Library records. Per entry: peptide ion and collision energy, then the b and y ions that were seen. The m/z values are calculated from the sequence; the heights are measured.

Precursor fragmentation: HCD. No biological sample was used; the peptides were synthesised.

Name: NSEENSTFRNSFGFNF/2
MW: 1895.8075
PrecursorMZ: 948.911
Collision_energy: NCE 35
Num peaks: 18
166.09 36 y1
202.08 100 b2
280.13 53 y2
331.12 58 b3
460.17 16 b4
574.21 5 b5
718.32 4 y6
988.46 23 y8
1065.46 16 b9
1135.53 23 y9
1179.50 8 b10
1236.58 18 y10
1266.53 11 b11
1323.61 24 y11
1413.60 8 b12
1437.65 22 y12
1470.62 18 b13
1566.70 14 y13

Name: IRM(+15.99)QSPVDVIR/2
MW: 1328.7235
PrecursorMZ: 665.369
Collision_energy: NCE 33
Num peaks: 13
175.12 50 y1
270.19 11 b2
288.20 7 y2
387.27 100 y3
472.24 11 b8^2+
502.30 3 y4
698.42 28 y6
785.45 16 y7
913.51 12 y8
943.47 33 b8
1042.54 9 b9
1060.55 9 y9
1155.62 4 b10

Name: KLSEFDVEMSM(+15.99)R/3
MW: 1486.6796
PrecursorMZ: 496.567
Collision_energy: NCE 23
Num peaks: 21
175.12 4 y1
205.10 4 y3^2+
242.19 3 b2
270.62 13 y4^2+
322.15 5 y2
329.22 2 b3
335.14 4 y5^2+
360.68 9 b6^2+
384.67 9 y6^2+
409.19 45 y3
458.26 8 b4
474.74 4 b8^2+
540.23 77 y4
605.33 5 b5
669.27 62 y5
720.36 100 b6
768.34 5 y6
819.42 47 b7
883.36 2 y7
948.47 25 b8
1079.51 1 b9

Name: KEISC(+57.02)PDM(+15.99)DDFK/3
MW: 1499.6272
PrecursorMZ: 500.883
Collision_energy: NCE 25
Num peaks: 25
147.11 7 y1
229.63 1 b4^2+
258.14 4 b2
294.18 34 y2
309.65 2 b5^2+
336.14 2 y5^2+
371.23 23 b3
409.21 4 y3
415.69 2 b7^2+
442.18 100 y7^2+
458.26 26 b4
489.21 2 b8^2+
522.19 7 y8^2+
524.24 15 y4
546.72 1 b9^2+
565.71 2 y9^2+
604.23 1 b10^2+
618.29 69 b5
622.25 1 y10^2+
671.27 33 y5
786.30 20 y6
830.37 5 b7
883.35 69 y7
1130.41 1 y9
1207.46 1 b10

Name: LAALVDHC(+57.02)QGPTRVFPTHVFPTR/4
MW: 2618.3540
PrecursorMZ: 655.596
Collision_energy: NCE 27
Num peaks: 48
175.12 8 y1
185.13 73 b2
187.11 1 y3^2+
256.17 75 b3
260.65 1 y4^2+
276.17 1 y2
310.18 1 y5^2+
369.25 25 b4
373.22 42 y3
378.71 27 y6^2+
468.32 7 b5
477.76 7 y8^2+
518.96 2 y13^3+
520.29 98 y4
537.96 4 y14^3+
551.30 3 y9^2+
580.65 4 y15^3+
581.79 2 b11^2+
583.34 3 b6
588.31 2 b16^3+
619.36 74 y5
633.99 15 y16^3+
667.68 47 b18^3+
679.68 58 y17^3+
700.70 28 b19^3+
710.36 2 b13^2+
718.02 81 y18^3+
720.40 2 b7
749.72 8 b20^3+
751.04 93 y19^3+
756.42 9 y6
759.90 2 b14^2+
777.93 4 y13^2+
788.74 38 y20^3+
806.44 12 y14^2+
812.42 100 y21^3+
815.75 3 b22^3+
833.43 10 b15^2+
836.10 45 y22^3+
857.46 3 y7
870.47 6 y15^2+
880.43 2 b8
932.48 34 b17^2+
950.49 9 y16^2+
954.52 6 y8
1001.01 8 b18^2+
1019.02 2 y17^2+
1076.53 3 y18^2+

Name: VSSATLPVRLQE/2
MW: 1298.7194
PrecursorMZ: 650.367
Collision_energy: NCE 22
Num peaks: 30
148.06 1 y1
187.11 5 b2
274.14 1 b3
276.12 3 y2
345.18 4 b4
371.22 1 y6^2+
389.20 2 y3
427.76 1 y7^2+
446.22 5 b5
456.27 1 b9^2+
478.28 1 y8^2+
512.81 1 b10^2+
513.80 1 y9^2+
545.30 4 y4
557.32 4 y10^2+
559.31 23 b6
576.84 8 b11^2+
600.83 2 y11^2+
644.37 2 y5
656.36 1 b7
741.43 100 y6
755.43 1 b8
854.51 15 y7
911.53 2 b9
955.56 15 y8
1024.61 3 b10
1026.59 3 y9
1113.63 5 y10
1152.67 1 b11
1200.66 1 y11

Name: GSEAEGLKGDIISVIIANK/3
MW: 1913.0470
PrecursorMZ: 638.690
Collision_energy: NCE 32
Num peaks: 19
145.06 6 b2
147.11 27 y1
261.16 25 y2
332.19 33 y3
345.14 5 b4
445.28 39 y4
558.36 62 y5
644.29 5 b7
657.43 27 y6
720.94 18 y14^2+
744.46 100 y7
785.46 9 y15^2+
820.98 15 y16^2+
857.55 8 y8
885.50 8 y17^2+
944.43 44 b10
1057.52 71 b11
1142.68 7 y11
1170.60 23 b12

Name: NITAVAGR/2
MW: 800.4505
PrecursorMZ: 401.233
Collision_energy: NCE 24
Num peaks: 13
175.12 3 y1
201.63 1 y4^2+
228.13 17 b2
232.14 2 y2
287.67 1 y6^2+
303.18 5 y3
329.18 4 b3
344.21 1 y7^2+
400.22 1 b4
402.25 9 y4
473.28 18 y5
574.33 100 y6
687.41 1 y7

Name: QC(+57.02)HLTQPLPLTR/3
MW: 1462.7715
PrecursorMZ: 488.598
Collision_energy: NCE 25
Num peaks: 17
175.12 1 y1
243.66 10 y4^2+
276.17 1 y2
320.65 1 b5^2+
348.72 6 y6^2+
384.68 15 b6^2+
389.25 2 y3
426.16 1 b3
433.20 21 b7^2+
486.30 100 y4
489.74 5 b8^2+
539.24 2 b4
599.39 3 y5
640.29 4 b5
696.44 28 y6
768.35 23 b6
978.48 1 b8

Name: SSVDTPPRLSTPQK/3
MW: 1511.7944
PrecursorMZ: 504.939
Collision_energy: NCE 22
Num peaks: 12
147.11 5 y1
175.07 32 b2
274.14 3 b3
372.22 3 y3
389.17 3 b4
463.77 2 y8^2+
490.21 3 b5
512.30 33 y9^2+
562.82 39 y10^2+
620.34 100 y11^2+
669.87 91 y12^2+
713.39 10 y13^2+

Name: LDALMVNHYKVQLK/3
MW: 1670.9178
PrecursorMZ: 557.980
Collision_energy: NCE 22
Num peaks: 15
147.11 5 y1
229.12 34 b2
244.17 3 y4^2+
300.16 19 b3
413.24 7 b4
515.30 6 y8^2+
529.26 6 b9^2+
544.28 11 b5
564.83 17 y9^2+
630.35 60 y10^2+
686.89 34 y11^2+
706.87 9 b12^2+
722.41 100 y12^2+
757.39 13 b7
779.92 63 y13^2+

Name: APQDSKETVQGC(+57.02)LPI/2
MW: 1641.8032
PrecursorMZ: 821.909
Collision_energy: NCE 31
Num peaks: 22
132.10 1 y1
169.10 4 b2
229.15 100 y2
297.16 1 b3
342.24 7 y3
412.18 3 b4
499.21 3 b5
542.77 2 b10^2+
571.28 2 b11^2+
627.31 3 b6
651.29 4 b12^2+
687.35 2 y6
707.84 2 b13^2+
756.35 3 b7
756.36 3 b14^2+
786.39 2 y14^2+
857.40 4 b8
956.47 8 b9
1084.53 6 b10
1141.55 2 b11
1301.58 4 b12
1414.66 14 b13

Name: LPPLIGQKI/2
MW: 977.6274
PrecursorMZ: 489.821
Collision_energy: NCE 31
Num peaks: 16
132.10 3 y1
211.14 31 b2
260.20 9 y2
308.20 6 b3
384.75 13 y7^2+
388.26 2 y3
421.28 9 b4
424.27 3 b8^2+
433.28 82 y8^2+
445.28 14 y4
534.36 2 b5
558.36 14 y5
671.45 6 y6
719.45 1 b7
768.50 100 y7
865.55 12 y8

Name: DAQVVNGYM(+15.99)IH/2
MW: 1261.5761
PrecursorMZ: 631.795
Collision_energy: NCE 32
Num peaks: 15
156.08 33 y1
187.07 38 b2
269.16 15 y2
315.13 100 b3
375.67 1 y6^2+
414.20 42 b4
416.20 17 y3
425.20 3 y7^2+
513.27 5 b5
579.26 8 y4
636.28 22 y5
684.33 1 b7
750.32 41 y6
849.39 49 y7
948.46 20 y8